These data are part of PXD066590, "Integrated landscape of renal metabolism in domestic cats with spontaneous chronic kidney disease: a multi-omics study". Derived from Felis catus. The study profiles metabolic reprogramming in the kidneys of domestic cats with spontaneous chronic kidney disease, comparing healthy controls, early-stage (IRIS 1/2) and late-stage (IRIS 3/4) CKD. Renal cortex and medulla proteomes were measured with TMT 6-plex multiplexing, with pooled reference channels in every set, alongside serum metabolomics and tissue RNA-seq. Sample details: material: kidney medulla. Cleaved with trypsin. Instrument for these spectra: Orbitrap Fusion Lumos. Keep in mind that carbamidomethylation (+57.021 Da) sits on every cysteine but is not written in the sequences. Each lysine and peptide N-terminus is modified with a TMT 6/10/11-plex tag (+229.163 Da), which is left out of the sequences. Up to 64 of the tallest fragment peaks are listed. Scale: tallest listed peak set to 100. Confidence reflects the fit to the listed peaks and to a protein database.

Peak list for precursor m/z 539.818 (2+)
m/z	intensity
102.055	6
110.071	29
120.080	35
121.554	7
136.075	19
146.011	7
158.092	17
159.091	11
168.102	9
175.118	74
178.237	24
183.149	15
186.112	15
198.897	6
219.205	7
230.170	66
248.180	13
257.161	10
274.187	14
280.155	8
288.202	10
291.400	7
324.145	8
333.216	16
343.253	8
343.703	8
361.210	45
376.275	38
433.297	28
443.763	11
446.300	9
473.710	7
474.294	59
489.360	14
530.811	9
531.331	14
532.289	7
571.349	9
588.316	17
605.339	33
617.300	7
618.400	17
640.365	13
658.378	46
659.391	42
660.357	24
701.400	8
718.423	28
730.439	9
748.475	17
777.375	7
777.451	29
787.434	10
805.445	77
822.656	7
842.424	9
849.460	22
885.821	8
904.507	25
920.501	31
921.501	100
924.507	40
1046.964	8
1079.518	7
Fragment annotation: 175.118 (y1 +R); 274.187 (y2 +V); 605.339 (y5 +PSF); 718.423 (y6 +L); 361.210 (b1 +M); 474.294 (b2 +L); 571.349 (b3 +P); 658.378 (b4 +S); 805.445 (b5 +F); 904.507 (b6 +V); 158.092 (y1-17); 257.161 (y2-17); 588.316 (y5-17); 701.400 (y6-17); 640.365 (b4-18); 787.434 (b5-18); 333.216 (a1); 446.300 (a2); 777.451 (a5); 530.811 (precursor-18^2); 120.080 (imm(F)); 230.170 (cleaved tag)
Leading candidate: MLPSFVR
P(correct): 99%
Mods: only the fixed ones
Formula: C47[13C]4H84N11[15N]O11S
Matched intensity: 48%
Bond coverage: 6 of 6
Protein: hexokinase (HK1, A0ABI7Y7U3)
Location: 650-656
Organism: Felis catus
Order taken from the database: none